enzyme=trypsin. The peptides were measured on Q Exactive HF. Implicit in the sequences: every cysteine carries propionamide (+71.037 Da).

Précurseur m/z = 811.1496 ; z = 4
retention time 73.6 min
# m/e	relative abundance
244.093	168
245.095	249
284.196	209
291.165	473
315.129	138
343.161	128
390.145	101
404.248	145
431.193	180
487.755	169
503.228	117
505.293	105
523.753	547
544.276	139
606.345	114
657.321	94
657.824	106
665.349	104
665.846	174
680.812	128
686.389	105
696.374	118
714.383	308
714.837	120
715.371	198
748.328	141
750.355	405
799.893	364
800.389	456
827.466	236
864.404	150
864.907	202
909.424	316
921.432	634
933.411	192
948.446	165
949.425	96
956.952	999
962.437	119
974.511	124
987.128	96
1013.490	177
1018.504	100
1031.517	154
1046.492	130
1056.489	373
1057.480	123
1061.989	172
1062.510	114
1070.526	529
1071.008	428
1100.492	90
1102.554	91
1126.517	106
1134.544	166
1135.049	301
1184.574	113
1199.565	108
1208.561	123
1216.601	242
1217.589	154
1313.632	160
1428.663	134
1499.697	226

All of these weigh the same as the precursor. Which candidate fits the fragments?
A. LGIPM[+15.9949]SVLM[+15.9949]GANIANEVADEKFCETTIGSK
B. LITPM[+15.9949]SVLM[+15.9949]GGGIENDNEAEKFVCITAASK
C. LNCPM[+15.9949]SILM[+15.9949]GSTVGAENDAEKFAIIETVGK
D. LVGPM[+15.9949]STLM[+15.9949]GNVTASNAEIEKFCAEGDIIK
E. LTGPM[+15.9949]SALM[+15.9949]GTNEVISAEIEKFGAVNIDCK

Best fit: A
Matched b and y ions: 26 for A, 0 for B, 1 for C, 0 for D and 1 for E.

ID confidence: confident
Interpreted peaks: 291.17 y3 +GSK | 404.25 y4 +I | 505.29 y5 +T | 606.35 y6 +T | 909.42 y8 +CE | 1056.49 y9 +F | 1313.63 y11 +EK | 657.32 y11^2 | 1428.66 y12 +D | 714.84 y12^2 | 1499.70 y13 +A | 750.36 y13^2 | 799.89 y14^2 +V | 864.40 y15^2 +E | 921.43 y16^2 +N | 956.95 y17^2 +A | 1013.49 y18^2 +I | 1070.53 y19^2 +N | 1134.54 y21^2 +GA | 284.20 b3 +LGI | 714.38 b7 | 827.47 b8 +L | 974.51 b9 +M[+15.9949] | 1031.52 b10 +G | 1102.55 b11 +A | 1216.60 b12 +N | 948.45 y17-NH3^2 | 1061.99 y19-NH3^2 | 696.37 b7-H2O | 1199.57 b12-NH3 | 686.39 a7 | 244.09 int. NE | 245.10 int. PM[+15.9949] | 315.13 int. ANE | 343.16 int. NEV | 390.15 int. M[+15.9949]GAN | 431.19 int. PM[+15.9949]SV | 544.28 int. PM[+15.9949]SVL | 657.82 y11^2 iso1 | 800.39 y14^2 iso1 | 864.91 y15^2 iso1 | 1135.05 y21^2 iso1